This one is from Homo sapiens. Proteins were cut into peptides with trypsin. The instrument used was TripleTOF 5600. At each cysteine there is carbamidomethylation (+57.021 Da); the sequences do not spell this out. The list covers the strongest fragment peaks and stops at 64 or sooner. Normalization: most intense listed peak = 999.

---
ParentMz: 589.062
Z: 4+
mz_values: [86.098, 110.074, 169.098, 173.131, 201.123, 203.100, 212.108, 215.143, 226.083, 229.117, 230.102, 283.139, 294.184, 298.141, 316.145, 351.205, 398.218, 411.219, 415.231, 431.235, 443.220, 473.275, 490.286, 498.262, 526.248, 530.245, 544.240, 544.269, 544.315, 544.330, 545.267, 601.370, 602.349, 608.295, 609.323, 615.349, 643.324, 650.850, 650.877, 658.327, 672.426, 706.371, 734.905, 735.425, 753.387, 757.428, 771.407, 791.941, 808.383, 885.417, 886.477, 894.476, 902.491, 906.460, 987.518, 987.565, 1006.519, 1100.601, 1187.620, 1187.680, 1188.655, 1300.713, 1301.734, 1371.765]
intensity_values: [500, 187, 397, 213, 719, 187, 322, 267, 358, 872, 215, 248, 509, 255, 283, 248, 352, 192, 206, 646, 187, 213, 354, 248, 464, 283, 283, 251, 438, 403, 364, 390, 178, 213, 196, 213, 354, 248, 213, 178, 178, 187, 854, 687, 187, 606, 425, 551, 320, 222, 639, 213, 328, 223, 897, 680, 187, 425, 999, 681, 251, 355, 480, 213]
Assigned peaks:
- y2 +FK, 294.18
- y3 +H, 431.24
- y4 +L, 544.33
- y6 +NV, 757.43
- y7 +E, 886.48
- y8 +T, 987.52
- y9 +I, 1100.60
- y10 +S, 1187.62
- y11 +I, 1300.71
- y11++, 650.88
- y12 +A, 1371.77
- y13++ +P, 734.91
- y13+++, 490.29
- y14++ +N, 791.94
- y18++, 1006.52
- b2 +VE, 229.12
- b5 +LSD, 544.27
- b6 +V, 643.32
- b8 +QN, 885.42
- b4-H2O, 411.22
- b5-H2O, 526.25
- b7-H2O, 753.39
- a2, 201.12
- internal PA, 169.10
- internal NPA, 283.14
- internal LHF, 398.22
- L/I immonium, 86.10
- H immonium, 110.07
Possible sequences: {"VELSDVQNPAISITENVLHFK": "high, 99%"}
Chemical formula: C105H169N27O34; Monoisotopic mass: 2352.2325 Da; Protein match: Very-long-chain (3R)-3-hydroxyacyl-CoA dehydratase 3 (HACD3, Q9P035); Observed mass: 2352.219 Da; Residues the ladder does not order: V1-E2, S4-D5, N16-V17, F20-K21